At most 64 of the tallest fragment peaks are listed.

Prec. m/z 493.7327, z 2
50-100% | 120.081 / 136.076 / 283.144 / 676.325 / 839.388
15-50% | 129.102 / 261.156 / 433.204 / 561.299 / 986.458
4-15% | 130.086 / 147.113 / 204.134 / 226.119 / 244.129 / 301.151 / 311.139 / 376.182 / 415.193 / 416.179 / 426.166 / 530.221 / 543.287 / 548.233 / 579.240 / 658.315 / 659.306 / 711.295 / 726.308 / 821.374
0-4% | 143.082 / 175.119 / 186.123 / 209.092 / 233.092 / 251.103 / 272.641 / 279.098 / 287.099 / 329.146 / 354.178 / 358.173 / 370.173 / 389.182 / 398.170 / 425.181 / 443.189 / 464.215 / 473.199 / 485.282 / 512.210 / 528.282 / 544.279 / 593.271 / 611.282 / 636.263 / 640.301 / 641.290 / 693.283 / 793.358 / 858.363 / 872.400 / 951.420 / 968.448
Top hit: FYDKGDGGK
Estimated confidence: 0.99
Other possibilities: none close
Modified residues: none; Monoisotopic mass: 985.4505 Da; Error: +0.3 ppm; Explained intensity: 90%; Backbone bonds with an ion: 8 of 8; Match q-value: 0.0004; Protein match: Cytosol aminopeptidase domain-containing protein (g.27273, A0A1B6GLC1); Cleavage: one end was not made by the enzyme; Order taken from the database: none
Fragment ions: imm(F) at 120.081 | y1-H2O at 129.102 | y1-NH3 at 130.086 | imm(Y) at 136.076 | y1 at 147.113 | y2-H2O at 186.123 | y2 at 204.134 | y3-NH3 at 244.129 | int(YD-CO) at 251.103 | y3 at 261.156 | y6-NH3++ at 272.641 | int(YD) at 279.098 | a2 at 283.144 | int(GDGG) at 287.099 | int(DKG) at 301.151 | b2 at 311.139 | y4-H2O at 358.173 | y4 at 376.182 | a3 at 398.170 | y5-H2O at 415.193 | y5-NH3 at 416.179 | b3 at 426.166 | y5 at 433.204 | int(YDKG) at 464.215 | y6-H2O at 543.287 | y6 at 561.299 | b5-H2O at 593.271 | b5 at 611.282 | y7-H2O at 658.315 | y7-NH3 at 659.306 | y7 at 676.325 | b6 at 726.308 | y8-H2O at 821.374 | y8 at 839.388 | prec at 986.458

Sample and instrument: Sample conditions: organism: Cuerna striata; material: spermatostyles (pooled from several males); extract: SDS-PAGE gel slice, in-gel tryptic digest; fraction: gel slice 3. The peptides come from proteins digested with trypsin. MS instrument: Orbitrap Fusion Lumos.